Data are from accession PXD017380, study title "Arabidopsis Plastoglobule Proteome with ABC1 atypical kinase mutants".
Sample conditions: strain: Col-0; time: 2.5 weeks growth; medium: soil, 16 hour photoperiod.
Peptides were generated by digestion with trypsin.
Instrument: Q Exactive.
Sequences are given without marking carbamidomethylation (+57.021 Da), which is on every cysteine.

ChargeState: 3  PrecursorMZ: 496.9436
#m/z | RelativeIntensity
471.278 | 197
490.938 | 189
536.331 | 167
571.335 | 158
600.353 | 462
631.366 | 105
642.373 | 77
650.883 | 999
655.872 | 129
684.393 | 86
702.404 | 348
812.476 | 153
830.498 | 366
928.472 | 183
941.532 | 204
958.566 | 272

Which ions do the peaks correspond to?
631.366 [y5], 702.404 [y6], 830.498 [y7], 958.566 [y8], 536.331 [y9^2], 600.353 [y11^2], 650.883 [y12^2], 684.393 [y6-H2O], 812.476 [y7-H2O], 941.532 [y8-NH3], 471.278 [y8-NH3^2], 642.373 [y12-NH3^2], 490.938 [prec-H2O^3]

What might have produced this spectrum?
GMTGAIQKAEEILK
ID confidence: 99%

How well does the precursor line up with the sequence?
m/z (calc) = 496.9412; error = +4.8 ppm.

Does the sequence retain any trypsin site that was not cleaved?
1, C-terminal to K8.

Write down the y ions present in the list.
y5, y6, y7, y8, y9, y11 and y12.